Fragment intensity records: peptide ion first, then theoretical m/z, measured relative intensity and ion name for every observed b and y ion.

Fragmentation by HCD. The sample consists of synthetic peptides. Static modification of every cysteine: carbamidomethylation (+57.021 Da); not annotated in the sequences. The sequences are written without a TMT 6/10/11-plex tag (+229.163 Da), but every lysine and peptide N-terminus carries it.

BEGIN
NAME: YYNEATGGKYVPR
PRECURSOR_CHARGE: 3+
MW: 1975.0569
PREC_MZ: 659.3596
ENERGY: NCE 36
# Mass | I | assignment
175.119 | 100.00 | y1
272.172 | 54.54 | y2
371.240 | 13.64 | y3
393.234 | 50.00 | b1
503.306 | 13.64 | y7++
553.830 | 18.18 | y8++
556.297 | 27.27 | b2
589.348 | 54.54 | y9++
653.869 | 59.08 | y10++
670.340 | 40.92 | b3
710.891 | 22.73 | y11++
721.888 | 22.73 | b9++
792.423 | 45.46 | y12++
799.382 | 40.92 | b4
803.419 | 40.92 | b10++
852.953 | 13.64 | b11++
870.419 | 18.18 | b5
1106.652 | 13.64 | y8
END

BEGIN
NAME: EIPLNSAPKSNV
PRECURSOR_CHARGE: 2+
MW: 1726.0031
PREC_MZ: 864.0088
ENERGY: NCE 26
# Mass | I | assignment
359.213 | 29.00 | b1
472.297 | 100.00 | b2
569.350 | 2.00 | b3
628.364 | 11.00 | y10++
676.419 | 1.00 | y4
682.434 | 6.00 | b4
684.906 | 8.00 | y11++
704.932 | 12.00 | b9++
748.448 | 9.00 | b10++
773.472 | 29.00 | y5
796.477 | 7.00 | b5
805.469 | 12.00 | b11++
844.509 | 7.00 | y6
883.509 | 5.00 | b6
931.541 | 7.00 | y7
954.546 | 12.00 | b7
1045.584 | 4.00 | y8
1158.668 | 1.00 | y9
1255.721 | 45.00 | y10
1368.805 | 4.00 | y11
END

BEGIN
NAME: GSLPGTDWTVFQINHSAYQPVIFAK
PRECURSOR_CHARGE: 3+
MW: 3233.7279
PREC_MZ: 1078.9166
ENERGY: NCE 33
# Mass | I | assignment
374.224 | 11.11 | b2
376.276 | 72.22 | y1
447.313 | 22.22 | y2
487.308 | 38.89 | b3
594.381 | 38.89 | y3
707.465 | 22.22 | y4
745.422 | 11.11 | y11++
802.443 | 16.66 | y12++
806.534 | 5.55 | y5
857.457 | 33.33 | b7
903.586 | 100.00 | y6
941.986 | 27.78 | b15++
985.502 | 27.78 | b16++
996.549 | 11.11 | y15++
1021.021 | 22.22 | b17++
1031.645 | 22.22 | y7
1043.536 | 11.11 | b8
1102.552 | 27.78 | b18++
1144.584 | 22.22 | b9
1166.582 | 44.43 | b19++
1194.708 | 16.66 | y8
1243.652 | 22.22 | b10
1265.745 | 22.22 | y9
1352.778 | 16.66 | y10
END

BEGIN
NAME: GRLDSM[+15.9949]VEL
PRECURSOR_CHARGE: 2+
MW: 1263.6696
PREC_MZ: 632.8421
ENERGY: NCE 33
# Mass | I | assignment
132.102 | 7.00 | y1
261.145 | 5.00 | y2
336.206 | 100.00 | b4++
360.213 | 3.00 | y3
379.722 | 10.00 | b5++
443.293 | 3.00 | b2
453.239 | 21.00 | b6++
502.773 | 18.01 | b7++
567.295 | 85.99 | b8++
594.280 | 1.00 | y5
671.404 | 13.00 | b4
758.436 | 2.00 | b5
905.471 | 3.00 | b6
1004.540 | 3.00 | b7
1133.582 | 1.00 | b8
END

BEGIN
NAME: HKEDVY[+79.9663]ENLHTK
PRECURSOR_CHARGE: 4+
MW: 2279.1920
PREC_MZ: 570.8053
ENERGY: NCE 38
# Mass | I | assignment
307.695 | 33.01 | y3++
323.524 | 2.00 | b4+++
362.747 | 7.00 | b2++
364.237 | 6.00 | y4++
367.229 | 5.00 | b1
376.276 | 33.01 | y1
421.258 | 3.00 | y5++
427.268 | 9.00 | b3++
437.556 | 5.00 | b6+++
477.323 | 100.00 | y2
480.571 | 3.00 | b7+++
484.782 | 54.98 | b4++
485.780 | 5.00 | y6++
518.585 | 2.00 | b8+++
534.316 | 23.00 | b5++
556.280 | 3.00 | b9+++
601.966 | 4.00 | b10+++
607.294 | 2.00 | y7++
614.382 | 29.00 | y3
635.648 | 3.00 | b11+++
638.664 | 2.00 | y11+++
655.831 | 11.00 | b6++
656.829 | 6.00 | y8++
720.352 | 17.00 | b7++
727.466 | 2.00 | y4
777.374 | 54.00 | b8++
778.863 | 3.00 | y10++
833.916 | 10.00 | b9++
END

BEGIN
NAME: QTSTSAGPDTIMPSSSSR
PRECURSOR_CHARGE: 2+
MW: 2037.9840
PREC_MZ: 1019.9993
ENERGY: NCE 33
# Mass | I | assignment
175.119 | 14.28 | y1
358.229 | 71.44 | b1
459.276 | 28.56 | b2
546.308 | 14.28 | b3
620.300 | 57.13 | y6
647.356 | 28.56 | b4
734.388 | 28.56 | b5
751.340 | 28.56 | y7
805.425 | 42.85 | b6
862.447 | 28.56 | b7
965.472 | 100.00 | y9
1074.526 | 42.85 | b9
1177.552 | 14.28 | y11
1234.573 | 28.56 | y12
1288.658 | 14.28 | b11
1305.610 | 14.28 | y13
1419.699 | 28.56 | b12
END

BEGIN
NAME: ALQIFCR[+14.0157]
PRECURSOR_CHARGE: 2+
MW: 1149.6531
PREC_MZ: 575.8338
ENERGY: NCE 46
# Mass | I | assignment
189.135 | 58.98 | y1
301.207 | 47.00 | b1
349.165 | 5.00 | y2
369.192 | 3.00 | y5++
414.291 | 49.00 | b2
496.234 | 6.00 | y3
542.350 | 100.00 | b3
609.318 | 6.00 | y4
655.434 | 20.00 | b4
737.376 | 4.00 | y5
802.502 | 2.00 | b5
850.460 | 6.00 | y6
END